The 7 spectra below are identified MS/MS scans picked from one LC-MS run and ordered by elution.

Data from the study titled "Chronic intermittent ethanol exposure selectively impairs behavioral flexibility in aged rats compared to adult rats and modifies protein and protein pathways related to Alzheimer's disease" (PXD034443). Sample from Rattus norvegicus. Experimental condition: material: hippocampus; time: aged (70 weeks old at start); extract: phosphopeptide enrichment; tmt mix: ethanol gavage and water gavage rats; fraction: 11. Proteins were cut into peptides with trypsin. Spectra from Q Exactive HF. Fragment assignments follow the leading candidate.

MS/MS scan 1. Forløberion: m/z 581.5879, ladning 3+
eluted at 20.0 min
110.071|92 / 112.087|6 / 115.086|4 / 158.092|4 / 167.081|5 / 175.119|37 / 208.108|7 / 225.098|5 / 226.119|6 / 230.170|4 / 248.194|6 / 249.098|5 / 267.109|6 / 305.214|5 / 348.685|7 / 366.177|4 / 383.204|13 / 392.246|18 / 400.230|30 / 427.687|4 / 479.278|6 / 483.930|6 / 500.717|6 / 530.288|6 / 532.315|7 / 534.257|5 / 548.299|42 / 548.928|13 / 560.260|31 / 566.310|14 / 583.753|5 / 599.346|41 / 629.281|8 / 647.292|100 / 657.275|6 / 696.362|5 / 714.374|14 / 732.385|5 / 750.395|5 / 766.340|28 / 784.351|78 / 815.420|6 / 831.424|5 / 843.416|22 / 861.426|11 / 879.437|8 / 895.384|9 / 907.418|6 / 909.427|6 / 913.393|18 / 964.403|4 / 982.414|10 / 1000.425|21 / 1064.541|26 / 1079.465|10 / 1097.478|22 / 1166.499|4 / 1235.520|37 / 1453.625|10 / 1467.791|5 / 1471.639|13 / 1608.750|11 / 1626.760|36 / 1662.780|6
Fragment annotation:
| m/z | ion |
|---|---|
| 175.12 | y1 |
| 400.23 | y3 |
| 560.26 | y4 |
| 647.29 | y5 |
| 784.35 | y6 |
| 913.39 | y7 |
| 1000.43 | y8 |
| 500.72 | y8^2 |
| 1097.48 | y9 |
| 392.25 | b1 |
| 479.28 | b2 |
| 158.09 | y1-NH3 |
| 383.20 | y3-NH3 |
| 629.28 | y5-H2O |
| 766.34 | y6-H2O |
| 895.38 | y7-H2O |
| 982.41 | y8-H2O |
| 1079.47 | y9-H2O |
| 1166.50 | y10-H3PO4 |
| 583.75 | y10-H3PO4^2 |
| 548.30 | b3-H3PO4 |
| 732.39 | b5-H3PO4 |
| 861.43 | b6-H3PO4 |
| 548.93 | prec-H3PO4^3 |
| 225.10 | internal HS |
| 226.12 | internal PQ |
| 249.10 | internal EH-H2O |
| 267.11 | internal EH |
| 110.07 | H immonium |
| 112.09 | R-NH3 immonium |
| 305.21 | whole tag |
Interpretation: (tmtpro)-SSS(ph)PSEHSC(cam)PQR
Confidence in the match: 98%

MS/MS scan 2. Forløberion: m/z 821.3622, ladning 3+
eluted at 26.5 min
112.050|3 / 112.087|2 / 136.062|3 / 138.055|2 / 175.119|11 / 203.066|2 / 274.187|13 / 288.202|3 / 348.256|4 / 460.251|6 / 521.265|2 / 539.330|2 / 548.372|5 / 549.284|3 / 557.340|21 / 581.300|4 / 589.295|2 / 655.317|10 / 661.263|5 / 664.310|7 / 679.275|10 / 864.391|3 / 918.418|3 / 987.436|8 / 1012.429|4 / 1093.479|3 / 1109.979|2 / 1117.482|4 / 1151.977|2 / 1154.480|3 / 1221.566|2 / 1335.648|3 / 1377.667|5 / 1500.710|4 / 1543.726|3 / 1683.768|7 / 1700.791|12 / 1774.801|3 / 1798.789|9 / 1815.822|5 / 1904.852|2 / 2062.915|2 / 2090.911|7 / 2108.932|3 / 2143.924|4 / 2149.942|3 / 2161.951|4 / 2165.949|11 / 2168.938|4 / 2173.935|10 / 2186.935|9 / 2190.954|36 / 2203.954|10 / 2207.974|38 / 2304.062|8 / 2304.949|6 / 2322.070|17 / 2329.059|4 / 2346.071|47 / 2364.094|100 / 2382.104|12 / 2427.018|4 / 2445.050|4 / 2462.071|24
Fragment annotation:
| m/z | ion |
|---|---|
| 175.12 | y1 |
| 274.19 | y2 |
| 460.25 | y4 |
| 589.30 | y5 |
| 918.42 | y8 |
| 549.28 | b2 |
| 664.31 | b3 |
| 864.39 | b5 |
| 1221.57 | b9 |
| 1377.67 | b10 |
| 987.44 | y9-H3PO4 |
| 1500.71 | y14-H3PO4 |
| 1700.79 | y16-H3PO4 |
| 1815.82 | y17-H3PO4 |
| 1904.85 | b15-H3PO4 |
| 2090.91 | b17-H3PO4 |
| 2462.07 | prec |
| 112.09 | R-NH3 immonium |
Interpretation: (tmtpro)-EDDAESGGRRS(ph)EAEEGEVR
Confidence in the match: 95%

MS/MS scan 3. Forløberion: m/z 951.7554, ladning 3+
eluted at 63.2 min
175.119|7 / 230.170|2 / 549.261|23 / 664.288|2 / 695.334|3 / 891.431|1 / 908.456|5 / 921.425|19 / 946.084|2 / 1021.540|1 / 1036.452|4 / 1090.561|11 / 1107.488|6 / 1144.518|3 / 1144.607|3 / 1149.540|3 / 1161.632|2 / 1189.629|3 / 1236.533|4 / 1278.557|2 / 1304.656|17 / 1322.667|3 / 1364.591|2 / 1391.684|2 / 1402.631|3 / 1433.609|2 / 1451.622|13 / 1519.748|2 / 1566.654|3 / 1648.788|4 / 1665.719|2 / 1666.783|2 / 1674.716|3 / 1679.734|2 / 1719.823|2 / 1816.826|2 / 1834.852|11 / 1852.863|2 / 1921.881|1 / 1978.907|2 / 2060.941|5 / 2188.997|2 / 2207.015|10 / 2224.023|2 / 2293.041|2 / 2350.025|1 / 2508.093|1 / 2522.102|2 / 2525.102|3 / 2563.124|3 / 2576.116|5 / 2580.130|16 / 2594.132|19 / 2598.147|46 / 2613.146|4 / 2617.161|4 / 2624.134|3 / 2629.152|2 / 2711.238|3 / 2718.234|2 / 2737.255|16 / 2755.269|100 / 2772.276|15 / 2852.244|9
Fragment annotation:
| m/z | ion |
|---|---|
| 175.12 | y1 |
| 549.26 | y5 |
| 664.29 | y6 |
| 921.43 | y9 |
| 1036.45 | y10 |
| 1107.49 | y11 |
| 1236.53 | y12 |
| 1364.59 | y13 |
| 1451.62 | y14 |
| 1566.65 | y15 |
| 1665.72 | y16 |
| 695.33 | b3 |
| 908.46 | b5 |
| 1021.54 | b6 |
| 1402.63 | b9 |
| 1433.61 | y14-H2O |
| 2060.94 | y20-H3PO4 |
| 2350.03 | y22-H3PO4 |
| 891.43 | b5-NH3 |
| 1090.56 | b7-H3PO4 |
| 1189.63 | b8-H3PO4 |
| 1304.66 | b9-H3PO4 |
| 1391.68 | b10-H3PO4 |
| 1519.75 | b11-H3PO4 |
| 1648.79 | b12-H3PO4 |
| 1719.82 | b13-H3PO4 |
| 1834.85 | b14-H3PO4 |
| 1921.88 | b15-H3PO4 |
| 1978.91 | b16-H3PO4 |
| 2207.02 | b18-H3PO4 |
| 946.08 | prec-NH3^3 |
Interpretation: (tmtpro)-TC(cam)EGRLS(ph)VDSQEADSGLDSGTER
Confidence in the match: 99%

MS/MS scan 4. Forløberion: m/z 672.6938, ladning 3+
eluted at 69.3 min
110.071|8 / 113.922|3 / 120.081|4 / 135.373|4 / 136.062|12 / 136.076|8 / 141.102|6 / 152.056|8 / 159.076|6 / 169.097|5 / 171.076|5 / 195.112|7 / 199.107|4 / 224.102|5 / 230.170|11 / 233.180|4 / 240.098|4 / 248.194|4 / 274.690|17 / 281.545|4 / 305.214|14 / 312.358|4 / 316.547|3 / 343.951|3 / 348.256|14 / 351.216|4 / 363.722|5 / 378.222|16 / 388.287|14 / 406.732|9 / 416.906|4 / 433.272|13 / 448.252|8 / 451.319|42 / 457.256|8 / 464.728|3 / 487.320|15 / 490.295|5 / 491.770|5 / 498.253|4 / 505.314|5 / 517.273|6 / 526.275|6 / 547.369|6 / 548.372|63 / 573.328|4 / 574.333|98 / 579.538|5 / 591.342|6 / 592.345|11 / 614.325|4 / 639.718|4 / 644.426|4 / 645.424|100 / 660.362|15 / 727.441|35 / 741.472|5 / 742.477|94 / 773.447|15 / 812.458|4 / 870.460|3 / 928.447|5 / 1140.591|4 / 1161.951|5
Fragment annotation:
| m/z | ion |
|---|---|
| 451.32 | y1 |
| 548.37 | y2 |
| 274.69 | y2^2 |
| 645.42 | y3 |
| 742.48 | y4 |
| 573.33 | y9^2 |
| 433.27 | b2 |
| 490.30 | b3 |
| 591.34 | b4 |
| 928.45 | b7 |
| 660.36 | b5-H3PO4 |
| 773.45 | b6-H3PO4 |
| 141.10 | internal AP-CO |
| 159.08 | internal GT |
| 169.10 | internal AP |
| 195.11 | internal PP |
| 305.21 | whole tag |
Interpretation: (tmtpro)-GAGTS(ph)LGTSSAPPPK(tmtpro)
Confidence in the match: 95%

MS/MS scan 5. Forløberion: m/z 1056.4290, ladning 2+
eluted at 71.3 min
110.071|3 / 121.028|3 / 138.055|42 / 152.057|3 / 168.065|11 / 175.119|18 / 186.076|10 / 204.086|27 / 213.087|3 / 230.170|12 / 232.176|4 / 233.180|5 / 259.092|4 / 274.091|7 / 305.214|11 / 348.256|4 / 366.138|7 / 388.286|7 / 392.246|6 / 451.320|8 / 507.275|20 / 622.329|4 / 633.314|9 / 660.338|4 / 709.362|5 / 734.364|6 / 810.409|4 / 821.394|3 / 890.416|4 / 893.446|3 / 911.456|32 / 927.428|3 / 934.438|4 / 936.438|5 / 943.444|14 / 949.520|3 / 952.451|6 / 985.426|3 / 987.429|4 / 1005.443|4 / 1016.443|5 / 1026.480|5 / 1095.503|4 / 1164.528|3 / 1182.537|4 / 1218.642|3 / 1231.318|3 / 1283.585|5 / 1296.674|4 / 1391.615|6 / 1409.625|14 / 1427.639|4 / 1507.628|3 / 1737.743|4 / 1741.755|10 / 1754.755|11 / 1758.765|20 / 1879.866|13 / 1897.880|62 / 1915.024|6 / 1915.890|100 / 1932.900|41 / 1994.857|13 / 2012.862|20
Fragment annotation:
| m/z | ion |
|---|---|
| 175.12 | y1 |
| 622.33 | y5 |
| 709.36 | y6 |
| 810.41 | y7 |
| 911.46 | y8 |
| 1026.48 | y9 |
| 392.25 | b1 |
| 507.28 | b2 |
| 893.45 | y8-H2O |
| 1095.50 | y10-H3PO4 |
| 1182.54 | y11-H3PO4 |
| 1283.59 | y12-H3PO4 |
| 633.31 | b4-H3PO4 |
| 734.36 | b5-H3PO4 |
| 821.39 | b6-H3PO4 |
| 305.21 | whole tag |
Interpretation: (tmtpro)-SDGS(ph)TSS(ph)DTTSNSFVR
Confidence in the match: 95%

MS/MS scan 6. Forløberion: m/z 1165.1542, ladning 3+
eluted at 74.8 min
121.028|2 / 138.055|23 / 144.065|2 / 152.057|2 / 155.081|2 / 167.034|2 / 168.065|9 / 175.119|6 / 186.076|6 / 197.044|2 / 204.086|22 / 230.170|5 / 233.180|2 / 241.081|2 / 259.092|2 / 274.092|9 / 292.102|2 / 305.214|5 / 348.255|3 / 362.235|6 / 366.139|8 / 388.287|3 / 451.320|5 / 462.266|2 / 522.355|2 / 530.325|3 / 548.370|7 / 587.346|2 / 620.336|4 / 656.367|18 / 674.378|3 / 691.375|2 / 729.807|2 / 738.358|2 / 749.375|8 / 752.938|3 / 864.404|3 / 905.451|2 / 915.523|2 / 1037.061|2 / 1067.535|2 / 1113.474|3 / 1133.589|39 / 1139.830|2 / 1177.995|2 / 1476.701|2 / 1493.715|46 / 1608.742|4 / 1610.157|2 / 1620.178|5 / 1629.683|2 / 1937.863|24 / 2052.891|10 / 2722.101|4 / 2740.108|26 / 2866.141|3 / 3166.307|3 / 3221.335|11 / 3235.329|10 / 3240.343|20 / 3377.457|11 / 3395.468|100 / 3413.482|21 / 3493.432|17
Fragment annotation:
| m/z | ion |
|---|---|
| 175.12 | y1 |
| 462.27 | y4 |
| 620.34 | y6 |
| 749.38 | y7 |
| 864.40 | y8 |
| 1133.59 | y10 |
| 1493.72 | y14 |
| 1608.74 | y15 |
| 1937.86 | y18 |
| 2052.89 | y19 |
| 2740.11 | y25 |
| 362.24 | b1 |
| 530.33 | b3 |
| 587.35 | b4 |
| 1476.70 | y14-NH3 |
| 738.36 | y14-H2O^2 |
| 2722.10 | y25-H2O |
| 2866.14 | y27-H3PO4 |
| 656.37 | b5-H3PO4 |
| 3221.34 | b29-H3PO4 |
| 3493.43 | prec |
| 305.21 | whole tag |
Interpretation: (tmtpro)-GPAGS(ph)PC(cam)EEGDDAEEDGTSDLRDEASSVTR
Confidence in the match: 90%

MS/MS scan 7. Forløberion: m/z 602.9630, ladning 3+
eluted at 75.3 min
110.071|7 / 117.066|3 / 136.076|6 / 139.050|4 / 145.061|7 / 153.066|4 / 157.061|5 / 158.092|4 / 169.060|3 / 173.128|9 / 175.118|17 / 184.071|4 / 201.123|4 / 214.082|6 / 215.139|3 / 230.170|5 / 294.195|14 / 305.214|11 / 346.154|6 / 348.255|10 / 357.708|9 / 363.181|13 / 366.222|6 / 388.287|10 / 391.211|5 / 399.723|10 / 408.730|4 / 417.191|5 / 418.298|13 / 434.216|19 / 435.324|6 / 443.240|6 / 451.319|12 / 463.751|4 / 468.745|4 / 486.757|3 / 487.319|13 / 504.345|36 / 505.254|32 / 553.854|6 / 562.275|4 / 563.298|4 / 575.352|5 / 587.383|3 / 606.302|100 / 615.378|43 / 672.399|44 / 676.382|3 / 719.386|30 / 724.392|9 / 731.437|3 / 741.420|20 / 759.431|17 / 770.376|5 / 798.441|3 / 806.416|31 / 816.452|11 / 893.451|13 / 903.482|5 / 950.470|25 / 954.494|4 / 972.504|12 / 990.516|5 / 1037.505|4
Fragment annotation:
| m/z | ion |
|---|---|
| 175.12 | y1 |
| 363.18 | y3 |
| 434.22 | y4 |
| 505.25 | y5 |
| 606.30 | y6 |
| 719.39 | y7 |
| 806.42 | y8 |
| 893.45 | y9 |
| 950.47 | y10 |
| 1037.51 | y11 |
| 418.30 | b1 |
| 770.38 | b4 |
| 158.09 | y1-NH3 |
| 346.15 | y3-NH3 |
| 417.19 | y4-NH3 |
| 487.32 | b2-H3PO4 |
| 615.38 | b3-H3PO4 |
| 672.40 | b4-H3PO4 |
| 759.43 | b5-H3PO4 |
| 816.45 | b6-H3PO4 |
| 903.48 | b7-H3PO4 |
| 990.52 | b8-H3PO4 |
| 117.07 | internal GS-CO |
| 145.06 | internal GS |
| 173.13 | internal SI-CO |
| 201.12 | internal SI |
| 215.14 | internal IT |
| 305.21 | whole tag |
Interpretation: (tmtpro)-LS(ph)QGSGSSITAAGMR
Confidence in the match: 99%